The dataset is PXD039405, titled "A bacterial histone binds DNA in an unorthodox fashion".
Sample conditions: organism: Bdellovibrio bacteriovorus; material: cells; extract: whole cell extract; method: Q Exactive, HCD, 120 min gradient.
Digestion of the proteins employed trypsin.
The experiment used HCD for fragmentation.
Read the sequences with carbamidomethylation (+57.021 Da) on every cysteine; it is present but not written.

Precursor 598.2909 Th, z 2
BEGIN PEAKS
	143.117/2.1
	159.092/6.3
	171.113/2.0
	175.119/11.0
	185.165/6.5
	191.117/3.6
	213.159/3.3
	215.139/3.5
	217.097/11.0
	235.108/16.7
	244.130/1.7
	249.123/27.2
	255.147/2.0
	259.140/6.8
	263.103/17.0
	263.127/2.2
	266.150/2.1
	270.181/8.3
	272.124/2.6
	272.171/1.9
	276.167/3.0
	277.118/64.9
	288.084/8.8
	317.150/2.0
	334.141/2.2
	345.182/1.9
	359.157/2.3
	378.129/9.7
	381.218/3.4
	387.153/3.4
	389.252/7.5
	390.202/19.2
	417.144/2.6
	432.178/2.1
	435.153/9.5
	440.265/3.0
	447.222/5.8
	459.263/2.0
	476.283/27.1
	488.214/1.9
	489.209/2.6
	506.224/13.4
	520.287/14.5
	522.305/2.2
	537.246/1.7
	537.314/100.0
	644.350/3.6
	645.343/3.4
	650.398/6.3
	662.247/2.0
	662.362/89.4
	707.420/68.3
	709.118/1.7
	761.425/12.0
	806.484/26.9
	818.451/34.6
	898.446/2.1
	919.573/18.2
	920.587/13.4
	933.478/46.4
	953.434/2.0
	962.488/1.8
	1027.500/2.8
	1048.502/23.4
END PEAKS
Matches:
1. FDDGVWSLTR	0.99
Formula: C54H78N14O17
Calculated monoisotopic mass: 1194.5669 Da
Precursor mass error: +0.3 ppm
Matched intensity: 43%
Species: Bdellovibrio bacteriovorus
Peaks accounted for:
- 175.119: y1
- 276.167: y2
- 389.252: y3
- 476.283: y4
- 662.362: y5
- 761.425: y6
- 381.218: y6^2
- 818.451: y7
- 933.478: y8
- 1048.502: y9
- 263.103: b2
- 378.129: b3
- 435.153: b4
- 259.140: y2-NH3
- 644.350: y5-H2O
- 645.343: y5-NH3
- 417.144: b4-H2O
- 235.108: a2
- 215.139: internal-LT
- 272.124: internal-DGV
- 288.084: internal-DDG
- 387.153: internal-DDGV
- 159.092: imm W
Likely interfering peptide: FELVGIPPAPR [z=2] - y2 272.171, b2 277.118, b3 390.202, y4 440.265, y5 537.314, y6 650.398, y7 707.420, y8 806.484, y9 919.573